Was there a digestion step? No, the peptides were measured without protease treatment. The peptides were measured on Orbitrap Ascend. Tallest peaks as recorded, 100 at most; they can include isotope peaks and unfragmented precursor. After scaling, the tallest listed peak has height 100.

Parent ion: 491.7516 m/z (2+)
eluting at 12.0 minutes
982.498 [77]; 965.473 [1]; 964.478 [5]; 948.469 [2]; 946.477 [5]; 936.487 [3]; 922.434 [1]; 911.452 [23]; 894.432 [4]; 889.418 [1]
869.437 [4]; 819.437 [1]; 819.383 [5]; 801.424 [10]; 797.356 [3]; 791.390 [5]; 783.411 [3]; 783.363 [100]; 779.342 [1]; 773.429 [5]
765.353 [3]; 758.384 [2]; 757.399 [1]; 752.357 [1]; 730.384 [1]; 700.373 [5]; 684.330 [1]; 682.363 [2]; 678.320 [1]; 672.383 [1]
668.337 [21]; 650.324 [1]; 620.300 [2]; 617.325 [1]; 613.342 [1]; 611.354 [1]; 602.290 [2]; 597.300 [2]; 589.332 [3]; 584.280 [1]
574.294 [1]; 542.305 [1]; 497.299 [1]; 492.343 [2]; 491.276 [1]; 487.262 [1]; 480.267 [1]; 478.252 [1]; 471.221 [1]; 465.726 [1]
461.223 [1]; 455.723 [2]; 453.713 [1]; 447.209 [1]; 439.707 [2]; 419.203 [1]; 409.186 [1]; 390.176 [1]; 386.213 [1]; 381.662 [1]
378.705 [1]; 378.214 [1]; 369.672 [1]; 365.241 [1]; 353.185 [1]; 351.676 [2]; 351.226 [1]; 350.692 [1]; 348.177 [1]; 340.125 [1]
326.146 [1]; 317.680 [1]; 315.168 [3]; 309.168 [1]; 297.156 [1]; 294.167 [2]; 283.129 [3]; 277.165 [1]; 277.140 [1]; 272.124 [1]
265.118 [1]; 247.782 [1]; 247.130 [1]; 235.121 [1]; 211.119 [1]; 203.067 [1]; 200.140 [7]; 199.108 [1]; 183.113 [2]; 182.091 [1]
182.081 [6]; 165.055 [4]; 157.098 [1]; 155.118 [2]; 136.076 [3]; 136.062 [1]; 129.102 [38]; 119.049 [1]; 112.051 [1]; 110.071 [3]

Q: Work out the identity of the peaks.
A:
y(1) +Y	182.081
y(2) +T	283.129
y(5) +RAS	597.300
y(6) +A	668.337
y(7) +D	783.363
y(8) +K	911.452
b(2) +AK	200.140
b(3) +D	315.168
b(5) +AR	542.305
b(6) +A	613.342
b(7) +S	700.373
b(7) 2+	350.692
b(8) +T	801.424
y(2)-H2O	265.118
y(6)-H2O	650.324
y(7)-H2O	765.353
y(8)-NH3	894.432
b(2)-NH3	183.113
b(3)-H2O	297.156
b(7)-H2O	682.363
b(8)-H2O	783.411
a(7)	672.383
a(8)	773.429
precursor	982.498
int ARAS	386.213
imm. Y	136.076

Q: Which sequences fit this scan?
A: AKDARASTY
P(correct): 99%

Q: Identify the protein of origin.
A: Cingulin (CGN, Q9P2M7), residues 43 to 51.